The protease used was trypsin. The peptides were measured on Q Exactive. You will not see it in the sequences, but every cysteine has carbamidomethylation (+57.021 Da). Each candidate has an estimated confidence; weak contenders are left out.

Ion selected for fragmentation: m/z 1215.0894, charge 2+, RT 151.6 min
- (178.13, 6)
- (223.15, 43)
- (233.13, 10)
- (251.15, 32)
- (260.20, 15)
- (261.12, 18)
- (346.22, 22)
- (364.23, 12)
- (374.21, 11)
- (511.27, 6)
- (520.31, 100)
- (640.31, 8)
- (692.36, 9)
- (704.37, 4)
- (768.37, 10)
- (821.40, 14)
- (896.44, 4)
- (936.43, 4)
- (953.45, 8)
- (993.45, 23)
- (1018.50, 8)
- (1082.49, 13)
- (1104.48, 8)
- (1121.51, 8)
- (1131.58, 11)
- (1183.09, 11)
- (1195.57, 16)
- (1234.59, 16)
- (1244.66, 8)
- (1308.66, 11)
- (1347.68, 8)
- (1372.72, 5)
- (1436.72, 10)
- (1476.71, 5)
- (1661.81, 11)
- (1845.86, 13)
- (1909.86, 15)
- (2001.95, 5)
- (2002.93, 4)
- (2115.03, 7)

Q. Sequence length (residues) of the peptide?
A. 21 residues long.

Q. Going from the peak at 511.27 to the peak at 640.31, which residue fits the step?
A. Peak-to-peak difference 129.04; matches glutamate (E), residue mass 129.04.

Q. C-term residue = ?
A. K, that is, lysine.

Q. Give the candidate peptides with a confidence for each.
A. HIIM[+15.9949]EQGQEILQGDEGDPYLK [confident, 99%]

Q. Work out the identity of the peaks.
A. 260.20 y2 | 520.31 y4 | 692.36 y6 | 821.40 y7 | 936.43 y8 | 993.45 y9 | 1121.51 y10 | 1234.59 y11 | 1347.68 y12 | 1476.71 y13 | 1661.81 y15 | 251.15 b2 | 364.23 b3 | 511.27 b4 | 640.31 b5 | 768.37 b6 | 953.45 b8 | 1082.49 b9 | 1195.57 b10 | 1308.66 b11 | 1436.72 b12 | 1909.86 b17 | 1104.48 y10-NH3 | 2115.03 y19-CH4SO | 346.22 b3-H2O | 704.37 b6-CH4SO | 1018.50 b9-CH4SO | 1131.58 b10-CH4SO | 1244.66 b11-CH4SO | 1372.72 b12-CH4SO | 1845.86 b17-CH4SO | 223.15 a2 | 1183.09 precursor-CH4SO²⁺ | 233.13 PY-CO internal | 261.12 PY internal | 374.21 IIM[+15.9949] internal

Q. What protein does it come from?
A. Cofilin-1 (cfl1, Q6TH32), residues 47 to 67.